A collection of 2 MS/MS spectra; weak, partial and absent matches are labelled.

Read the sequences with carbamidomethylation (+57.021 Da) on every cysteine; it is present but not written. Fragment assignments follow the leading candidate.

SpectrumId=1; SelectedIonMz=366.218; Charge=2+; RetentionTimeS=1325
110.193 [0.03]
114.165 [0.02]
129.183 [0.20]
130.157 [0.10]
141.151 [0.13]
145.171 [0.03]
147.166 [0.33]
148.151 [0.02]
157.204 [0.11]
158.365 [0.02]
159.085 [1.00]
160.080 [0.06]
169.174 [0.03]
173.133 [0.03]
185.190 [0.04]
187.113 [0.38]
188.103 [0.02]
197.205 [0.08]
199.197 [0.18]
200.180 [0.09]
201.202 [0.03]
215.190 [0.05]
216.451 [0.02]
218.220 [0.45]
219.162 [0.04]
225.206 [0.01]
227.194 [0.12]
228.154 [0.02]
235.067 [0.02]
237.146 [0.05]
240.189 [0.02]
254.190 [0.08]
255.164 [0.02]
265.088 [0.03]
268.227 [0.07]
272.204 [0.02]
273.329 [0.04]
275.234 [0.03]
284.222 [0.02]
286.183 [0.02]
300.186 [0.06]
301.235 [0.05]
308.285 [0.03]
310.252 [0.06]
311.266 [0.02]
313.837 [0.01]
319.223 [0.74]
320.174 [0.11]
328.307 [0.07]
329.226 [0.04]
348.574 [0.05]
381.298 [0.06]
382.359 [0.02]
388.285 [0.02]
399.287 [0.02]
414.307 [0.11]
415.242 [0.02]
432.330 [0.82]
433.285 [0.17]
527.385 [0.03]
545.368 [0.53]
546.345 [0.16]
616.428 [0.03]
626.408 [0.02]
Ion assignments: y5 at 545.37, y6-NH3^2 at 300.19
Ranked matches:
1. DAIITAK (about even)

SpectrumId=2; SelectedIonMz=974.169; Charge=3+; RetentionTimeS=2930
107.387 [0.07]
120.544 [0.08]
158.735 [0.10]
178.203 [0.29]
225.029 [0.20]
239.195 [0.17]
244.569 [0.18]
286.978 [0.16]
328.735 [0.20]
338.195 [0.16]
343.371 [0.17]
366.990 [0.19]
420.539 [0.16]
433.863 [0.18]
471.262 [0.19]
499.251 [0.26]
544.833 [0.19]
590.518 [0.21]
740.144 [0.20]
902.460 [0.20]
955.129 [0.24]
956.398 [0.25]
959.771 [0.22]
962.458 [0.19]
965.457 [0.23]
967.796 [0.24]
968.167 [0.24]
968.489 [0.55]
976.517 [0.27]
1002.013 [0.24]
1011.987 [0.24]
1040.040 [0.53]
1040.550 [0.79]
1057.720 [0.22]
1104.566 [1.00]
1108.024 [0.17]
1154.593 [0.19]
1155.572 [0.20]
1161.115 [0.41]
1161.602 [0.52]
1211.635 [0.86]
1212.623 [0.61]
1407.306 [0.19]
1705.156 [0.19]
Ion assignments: y21^2 at 1040.04, y22^2 at 1104.57, y23^2 at 1161.12, y24^2 at 1211.64, b5 at 499.25, precursor-H2O^3 at 968.17, precursor-NH3^3 at 968.49, y21^2+i at 1040.55
Ranked matches:
1. VDGNITIEGASIVDGDNAATNGVIHIINK (about even)

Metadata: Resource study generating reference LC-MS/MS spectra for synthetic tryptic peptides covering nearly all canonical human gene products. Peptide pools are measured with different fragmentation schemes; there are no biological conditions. Recorded for this sample: run type: standard. Fragment ions were generated by HCD. The sample consists of synthetic peptides.